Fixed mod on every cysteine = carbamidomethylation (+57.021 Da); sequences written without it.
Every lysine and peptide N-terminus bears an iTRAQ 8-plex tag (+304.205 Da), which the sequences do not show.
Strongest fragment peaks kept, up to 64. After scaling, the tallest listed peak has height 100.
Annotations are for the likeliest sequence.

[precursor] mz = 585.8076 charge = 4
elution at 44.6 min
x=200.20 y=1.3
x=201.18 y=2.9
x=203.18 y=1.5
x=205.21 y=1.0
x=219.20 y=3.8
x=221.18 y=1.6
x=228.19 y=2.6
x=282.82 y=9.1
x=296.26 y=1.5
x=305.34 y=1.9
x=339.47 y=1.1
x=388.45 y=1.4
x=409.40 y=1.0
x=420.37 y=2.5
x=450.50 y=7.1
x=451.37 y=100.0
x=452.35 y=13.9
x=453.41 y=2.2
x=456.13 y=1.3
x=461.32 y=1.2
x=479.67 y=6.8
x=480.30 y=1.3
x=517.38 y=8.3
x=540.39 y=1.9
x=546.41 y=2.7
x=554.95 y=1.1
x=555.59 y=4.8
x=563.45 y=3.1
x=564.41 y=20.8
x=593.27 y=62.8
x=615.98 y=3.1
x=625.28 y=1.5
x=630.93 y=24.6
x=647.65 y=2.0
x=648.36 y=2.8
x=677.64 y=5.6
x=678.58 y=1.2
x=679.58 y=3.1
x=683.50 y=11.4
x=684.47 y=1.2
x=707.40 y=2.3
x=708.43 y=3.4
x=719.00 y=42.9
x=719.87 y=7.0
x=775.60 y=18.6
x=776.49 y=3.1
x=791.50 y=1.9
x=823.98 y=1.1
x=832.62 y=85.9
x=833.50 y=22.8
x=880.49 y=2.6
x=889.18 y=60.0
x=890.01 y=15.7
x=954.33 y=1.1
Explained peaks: 451.37 = y1 | 832.62 = b12 2+ | 889.18 = b13 2+ | 719.00 = b10 2+ | 564.41 = y2 | 775.60 = b11 2+ | 452.35 = y1 13C | 683.50 = b9 2+ | 282.82 = y2 2+ | 677.64 = y3 | 648.36 = b3 | 546.41 = y2-H2O | 420.37 = b1 | 707.40 = a4 | 678.58 = y3 13C
Call: DVESCHDM[Oxidation]AALNILK (confidence 99%)
Chemical formula: C85[13C]14H166N26[15N]2O32S2
Intensity explained: 64%
Bond coverage: 8 of 14
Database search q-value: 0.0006
Neutral mass: 2339.201 Da

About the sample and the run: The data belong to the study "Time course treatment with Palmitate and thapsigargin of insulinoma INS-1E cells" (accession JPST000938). The sample originates from Rattus rattus. Conditions of this sample: material: INS-1E insulinoma cells; strain: INS-1E. Protein digestion was performed with trypsin. Tandem mass spectra were obtained on LTQ Orbitrap Velos by means of CID fragmentation. The fragment scans are low resolution (about ±0.5 m/z).